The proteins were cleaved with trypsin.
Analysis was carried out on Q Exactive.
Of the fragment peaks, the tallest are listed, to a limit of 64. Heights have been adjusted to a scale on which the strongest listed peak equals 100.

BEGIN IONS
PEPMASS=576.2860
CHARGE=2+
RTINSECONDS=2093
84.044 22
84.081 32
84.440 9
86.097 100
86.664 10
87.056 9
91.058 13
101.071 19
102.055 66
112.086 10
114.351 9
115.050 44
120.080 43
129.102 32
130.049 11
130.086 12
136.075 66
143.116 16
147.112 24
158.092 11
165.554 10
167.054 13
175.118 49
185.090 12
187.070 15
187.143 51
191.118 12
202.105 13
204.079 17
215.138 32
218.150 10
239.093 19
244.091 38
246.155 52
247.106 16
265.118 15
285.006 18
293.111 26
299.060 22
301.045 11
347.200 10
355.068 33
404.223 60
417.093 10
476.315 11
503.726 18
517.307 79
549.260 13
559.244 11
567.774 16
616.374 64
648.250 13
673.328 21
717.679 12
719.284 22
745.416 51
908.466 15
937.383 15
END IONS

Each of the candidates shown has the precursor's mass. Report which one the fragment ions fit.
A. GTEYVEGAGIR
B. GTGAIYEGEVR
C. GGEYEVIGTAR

C fits best.

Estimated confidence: secure, 99%
Fragment assignments: {"imm. L/I": 86.097, "y_5": 517.307, "imm. E": 102.055, "imm. Y": 136.075, "y_6": 616.374, "y_4": 404.223, "y_2": 246.155, "y_7": 745.416, "y_1": 175.118, "b_2": 115.050, "b_3": 244.091, "EY internal": 293.111, "imm. E-H2O": 84.044, "parent-NH3++": 567.774, "GE internal": 187.070, "EY-CO internal": 265.118, "y_1-NH3": 158.092, "imm. R-NH3": 112.086, "y_3": 347.200, "a_2": 87.056}